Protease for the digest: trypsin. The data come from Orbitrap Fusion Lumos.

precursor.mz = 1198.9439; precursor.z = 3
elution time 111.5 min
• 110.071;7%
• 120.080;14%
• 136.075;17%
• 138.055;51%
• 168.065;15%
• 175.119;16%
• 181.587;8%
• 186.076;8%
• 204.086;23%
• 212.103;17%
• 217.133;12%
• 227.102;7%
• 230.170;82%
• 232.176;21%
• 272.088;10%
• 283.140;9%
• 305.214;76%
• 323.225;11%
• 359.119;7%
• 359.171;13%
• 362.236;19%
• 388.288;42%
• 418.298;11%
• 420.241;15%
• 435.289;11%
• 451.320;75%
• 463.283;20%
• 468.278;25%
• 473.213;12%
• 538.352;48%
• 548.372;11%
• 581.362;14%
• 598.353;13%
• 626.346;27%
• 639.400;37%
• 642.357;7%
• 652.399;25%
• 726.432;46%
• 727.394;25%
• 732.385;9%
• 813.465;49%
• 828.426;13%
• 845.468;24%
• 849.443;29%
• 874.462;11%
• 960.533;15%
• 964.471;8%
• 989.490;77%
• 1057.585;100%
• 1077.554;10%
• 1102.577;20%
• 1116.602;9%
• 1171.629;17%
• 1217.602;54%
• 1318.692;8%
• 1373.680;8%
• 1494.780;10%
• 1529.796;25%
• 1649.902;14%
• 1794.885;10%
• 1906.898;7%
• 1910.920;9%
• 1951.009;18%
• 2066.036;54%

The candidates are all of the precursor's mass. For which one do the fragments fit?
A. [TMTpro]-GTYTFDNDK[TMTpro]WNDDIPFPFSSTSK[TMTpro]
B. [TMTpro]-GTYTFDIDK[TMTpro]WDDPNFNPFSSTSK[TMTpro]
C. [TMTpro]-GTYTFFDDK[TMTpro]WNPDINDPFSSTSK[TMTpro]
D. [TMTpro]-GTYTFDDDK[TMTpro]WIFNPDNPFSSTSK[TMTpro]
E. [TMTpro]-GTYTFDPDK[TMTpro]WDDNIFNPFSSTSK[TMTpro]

Select B ([TMTpro]-GTYTFDIDK[TMTpro]WDDPNFNPFSSTSK[TMTpro]). Matched b and y ions by option: 16 for A, 21 for B, 12 for C, 15 for D and 15 for E.

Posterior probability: 99%
Assignments:
1057.585 y7
989.490 b6
305.214 whole tag
451.320 y1
1217.602 b8
2066.036 b12
813.465 y5
538.352 y2
726.432 y4
639.400 y3
849.443 internal-DK[TMTpro]WD
626.346 b3
1529.796 y11
727.394 b4
463.283 b2
1102.577 b7
362.236 b1
1951.009 b11
212.103 internal-PN
1171.629 y8
136.075 immonium Y
960.533 y6
120.080 immonium F
1649.902 b9
359.171 internal-PNF
598.353 a3
473.213 internal-PNFN
435.289 a2
874.462 b5
1318.692 y9